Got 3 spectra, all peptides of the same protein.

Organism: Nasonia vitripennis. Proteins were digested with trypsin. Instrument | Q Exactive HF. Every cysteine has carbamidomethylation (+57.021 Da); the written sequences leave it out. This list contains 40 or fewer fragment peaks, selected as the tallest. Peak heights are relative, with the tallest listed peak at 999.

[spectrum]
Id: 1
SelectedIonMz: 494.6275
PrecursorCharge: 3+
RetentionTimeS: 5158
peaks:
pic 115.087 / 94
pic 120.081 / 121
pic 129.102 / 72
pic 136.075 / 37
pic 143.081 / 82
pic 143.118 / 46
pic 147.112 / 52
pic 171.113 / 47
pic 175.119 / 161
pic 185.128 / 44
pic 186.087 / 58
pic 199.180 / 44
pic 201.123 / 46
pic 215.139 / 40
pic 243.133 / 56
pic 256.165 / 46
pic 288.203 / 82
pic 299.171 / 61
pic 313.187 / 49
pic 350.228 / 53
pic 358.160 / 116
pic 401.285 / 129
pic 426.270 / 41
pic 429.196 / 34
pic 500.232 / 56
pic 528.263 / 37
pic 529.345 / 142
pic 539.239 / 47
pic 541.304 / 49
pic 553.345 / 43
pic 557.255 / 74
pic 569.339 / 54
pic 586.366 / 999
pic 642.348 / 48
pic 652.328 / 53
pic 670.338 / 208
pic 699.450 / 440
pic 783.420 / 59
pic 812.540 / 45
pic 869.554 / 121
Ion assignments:
y1 175.119
y2 288.203
y3 401.285
y4 529.345
y5 586.366
y6 699.450
y6++ 350.228
y7 812.540
y8 869.554
b2 143.081
b3 256.165
b5 500.232
b7 670.338
b8 783.420
y5-NH3 569.339
b7-H2O 652.328
a2 115.087
a7 642.348
internal IG-CO 143.118
internal IG 171.113
internal AL 185.128
internal GQ 186.087
internal LE-CO 215.139
internal LE 243.133
internal IGQ 299.171
internal LED 358.160
internal ALED 429.196
Interpretation: AALEDIGIIGQLIR (99%)

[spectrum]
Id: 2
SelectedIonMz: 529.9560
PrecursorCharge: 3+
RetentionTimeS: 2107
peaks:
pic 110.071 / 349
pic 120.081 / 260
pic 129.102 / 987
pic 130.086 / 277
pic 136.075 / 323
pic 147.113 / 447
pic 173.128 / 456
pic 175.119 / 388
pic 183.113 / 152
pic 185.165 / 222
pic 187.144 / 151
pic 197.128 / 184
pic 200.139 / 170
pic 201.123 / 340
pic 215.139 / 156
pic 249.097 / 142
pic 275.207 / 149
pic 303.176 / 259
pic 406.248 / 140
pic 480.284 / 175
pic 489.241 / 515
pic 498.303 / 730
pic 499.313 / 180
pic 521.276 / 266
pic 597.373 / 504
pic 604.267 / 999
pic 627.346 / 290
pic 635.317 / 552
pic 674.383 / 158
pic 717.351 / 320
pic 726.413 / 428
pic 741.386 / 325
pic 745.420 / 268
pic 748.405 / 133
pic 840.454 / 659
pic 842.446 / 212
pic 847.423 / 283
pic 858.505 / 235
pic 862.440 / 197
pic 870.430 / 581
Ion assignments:
y1 147.113
y2 275.207
y3 406.248
y4 521.276
y5 635.317
y6 748.405
y7 862.440
b4 498.303
b5 597.373
b6 726.413
b7 840.454
y1-H2O 129.102
y1-NH3 130.086
Interpretation: LRVEVENINDMKK (99%)

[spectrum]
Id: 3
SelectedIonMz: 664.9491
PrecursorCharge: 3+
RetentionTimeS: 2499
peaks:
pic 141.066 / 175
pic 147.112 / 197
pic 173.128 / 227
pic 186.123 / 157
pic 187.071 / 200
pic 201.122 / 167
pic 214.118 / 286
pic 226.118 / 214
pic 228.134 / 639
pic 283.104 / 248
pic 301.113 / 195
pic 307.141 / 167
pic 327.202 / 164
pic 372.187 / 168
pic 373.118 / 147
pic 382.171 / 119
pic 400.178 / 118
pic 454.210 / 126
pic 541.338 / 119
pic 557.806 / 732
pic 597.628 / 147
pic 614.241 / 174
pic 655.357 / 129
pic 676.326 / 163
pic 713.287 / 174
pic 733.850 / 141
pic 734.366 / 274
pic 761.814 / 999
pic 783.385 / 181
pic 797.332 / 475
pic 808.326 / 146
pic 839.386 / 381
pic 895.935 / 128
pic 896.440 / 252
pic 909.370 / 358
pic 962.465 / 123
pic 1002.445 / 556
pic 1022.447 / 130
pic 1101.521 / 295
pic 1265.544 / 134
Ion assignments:
y1 147.112
y2 307.141
y3 454.210
y4 614.241
y6 808.326
y7 909.370
y8 1022.447
y10 1265.544
y11++ 713.287
y12++ 761.814
y13++ 797.332
b2 187.071
b4 301.113
b5 400.178
b4-H2O 283.104
b5-H2O 382.171
a5 372.187
internal GGV 214.118
internal GVA 228.134
internal PCD 373.118
Interpretation: ADGGVAPCDQLTGHCFCK (99%)

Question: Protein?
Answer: Laminin subunit gamma-1 (A0A7M7G9M7).